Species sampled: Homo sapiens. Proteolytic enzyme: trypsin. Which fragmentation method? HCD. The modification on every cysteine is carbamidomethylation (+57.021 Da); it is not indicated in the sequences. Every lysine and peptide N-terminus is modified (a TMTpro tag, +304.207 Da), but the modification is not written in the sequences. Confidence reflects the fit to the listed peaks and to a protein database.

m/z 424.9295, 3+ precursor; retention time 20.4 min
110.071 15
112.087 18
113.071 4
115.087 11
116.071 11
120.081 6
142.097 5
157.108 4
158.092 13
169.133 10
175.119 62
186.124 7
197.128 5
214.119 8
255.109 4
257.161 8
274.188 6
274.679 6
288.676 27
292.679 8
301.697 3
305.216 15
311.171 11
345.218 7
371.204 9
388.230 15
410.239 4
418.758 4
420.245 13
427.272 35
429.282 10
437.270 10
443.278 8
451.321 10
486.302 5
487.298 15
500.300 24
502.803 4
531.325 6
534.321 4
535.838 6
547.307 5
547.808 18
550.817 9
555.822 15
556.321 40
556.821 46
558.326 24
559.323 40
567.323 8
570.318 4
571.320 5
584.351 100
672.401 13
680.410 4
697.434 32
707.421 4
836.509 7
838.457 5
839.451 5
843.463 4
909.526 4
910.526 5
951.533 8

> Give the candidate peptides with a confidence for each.
DRLPVNVR, probability 0.99

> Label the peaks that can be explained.
584.35,y5
175.12,y1
427.27,y7^2+
697.43,y6
288.68,b2^2+
500.30,b6^2+
558.33,b2-H2O
112.09,immonium R-NH3
388.23,y3
487.30,y4
305.22,tag ion
158.09,y1-NH3
672.40,b3-NH3
420.25,b1
311.17,int. PVN
169.13,int. PV-CO
371.20,y3-NH3
567.32,y5-NH3
292.68,y5^2+
214.12,int. VN
257.16,y2-NH3
443.28,b5^2+
186.12,int. VN-CO
345.22,b3^2+
836.51,y7-NH3
274.19,y2
197.13,int. PV
410.24,int. PVNV
418.76,y7-NH3^2+
680.41,y6-NH3
157.11,y1-H2O

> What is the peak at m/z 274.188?
The peak at m/z 274.188 comes from y2, that is, the last 2 residues (VR), charge 1+.

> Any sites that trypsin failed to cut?
Cleavage was missed after R2, for a total of 1.